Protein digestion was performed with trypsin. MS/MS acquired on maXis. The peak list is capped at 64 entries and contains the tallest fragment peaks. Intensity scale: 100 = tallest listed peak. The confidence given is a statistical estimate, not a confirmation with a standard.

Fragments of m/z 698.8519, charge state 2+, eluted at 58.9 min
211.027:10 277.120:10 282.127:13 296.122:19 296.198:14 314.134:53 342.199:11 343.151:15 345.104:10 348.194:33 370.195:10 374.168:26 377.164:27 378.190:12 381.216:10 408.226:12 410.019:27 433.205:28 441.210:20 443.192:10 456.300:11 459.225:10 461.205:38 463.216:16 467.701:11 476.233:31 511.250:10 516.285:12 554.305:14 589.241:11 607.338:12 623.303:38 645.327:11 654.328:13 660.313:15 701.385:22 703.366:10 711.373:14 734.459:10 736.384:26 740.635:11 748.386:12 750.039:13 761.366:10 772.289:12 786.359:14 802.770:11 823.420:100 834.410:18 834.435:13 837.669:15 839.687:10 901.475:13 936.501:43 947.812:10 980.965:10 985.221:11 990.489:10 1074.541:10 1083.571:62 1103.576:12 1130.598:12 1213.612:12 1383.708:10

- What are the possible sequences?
  SPEFISLFVDDK - confident, 99%

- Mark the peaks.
  823.420,y7
1083.571,y9
314.134,b3
936.501,y8
623.303,y5
461.205,b4
348.194,internal FIS
476.233,y4
433.205,a4
377.164,y3
736.384,y6
374.168,internal PEF
296.122,b3-H2O
443.192,b4-H2O

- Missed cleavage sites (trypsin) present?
  Zero.

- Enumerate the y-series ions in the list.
  y3, y4, y5, y6, y7, y8 and y9.

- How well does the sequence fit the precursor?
  Theoretical m/z 698.8534; mass error -2.1 ppm.